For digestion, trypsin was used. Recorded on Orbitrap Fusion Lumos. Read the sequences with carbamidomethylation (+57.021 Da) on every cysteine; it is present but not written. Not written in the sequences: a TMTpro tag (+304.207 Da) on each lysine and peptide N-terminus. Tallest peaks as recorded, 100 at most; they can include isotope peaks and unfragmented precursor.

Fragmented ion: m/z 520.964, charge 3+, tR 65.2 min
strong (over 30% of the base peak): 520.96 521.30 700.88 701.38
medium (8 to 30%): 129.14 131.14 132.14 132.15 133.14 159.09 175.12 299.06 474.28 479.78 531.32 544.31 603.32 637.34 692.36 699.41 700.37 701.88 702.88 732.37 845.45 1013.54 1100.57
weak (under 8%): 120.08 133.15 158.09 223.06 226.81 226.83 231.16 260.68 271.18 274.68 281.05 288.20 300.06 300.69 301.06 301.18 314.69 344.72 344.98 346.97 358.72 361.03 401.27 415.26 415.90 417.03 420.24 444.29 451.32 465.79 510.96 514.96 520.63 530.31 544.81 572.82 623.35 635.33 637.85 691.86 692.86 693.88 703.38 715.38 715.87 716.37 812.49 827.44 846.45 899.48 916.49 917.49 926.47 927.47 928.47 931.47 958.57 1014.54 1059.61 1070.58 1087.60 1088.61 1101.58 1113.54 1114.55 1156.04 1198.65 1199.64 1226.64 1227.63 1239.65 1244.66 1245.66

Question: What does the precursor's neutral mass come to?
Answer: By the relation M = (m/z − 1.00728) × 3, M is 1559.870 Da.

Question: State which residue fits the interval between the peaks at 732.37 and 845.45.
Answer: The residue mass of leucine or isoleucine (L/I) is 113.08, which matches the gap of 113.08.

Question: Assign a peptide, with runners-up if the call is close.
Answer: RSPAIEEWLR (0.99)

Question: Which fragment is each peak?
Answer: 129.14 -> reporter | 131.14 -> reporter | 132.14 -> reporter | 132.15 -> reporter | 133.14 -> reporter | 133.15 -> reporter | 158.09 -> y1-17 | 159.09 -> Imm-W | 175.12 -> y1 | 231.16 -> b1^2 | 271.18 -> y2-17 | 274.68 -> b2^2 | 288.20 -> y2 | 314.69 -> b3-17^2 | 358.72 -> b4^2 | 415.26 -> b5^2 | 474.28 -> y3 | 479.78 -> b6^2 | 514.96 -> prec-18^3 | 520.96 -> prec^3 | 521.30 -> prec^3+i | 531.32 -> b2-17 | 544.31 -> b7^2 | 544.81 -> b7^2+i | 603.32 -> y4 | 637.34 -> b8^2 | 637.85 -> b8^2+i | 693.88 -> b9^2 | 699.41 -> b4-17 | 732.37 -> y5 | 812.49 -> b5-17 | 827.44 -> y6-18 | 845.45 -> y6 | 846.45 -> y6+i | 916.49 -> y7 | 917.49 -> y7+i | 958.57 -> b6 | 1013.54 -> y8 | 1014.54 -> y8+i | 1059.61 -> a7 | 1070.58 -> b7-17 | 1087.60 -> b7 | 1088.61 -> b7+i | 1100.57 -> y9 | 1101.58 -> y9+i

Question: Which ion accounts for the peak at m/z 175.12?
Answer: m/z 175.12 is due to y1, that is, the last residue (R), charge 1+.

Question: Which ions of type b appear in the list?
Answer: b1, b2, b4, b5, b6, b7, b8 and b9.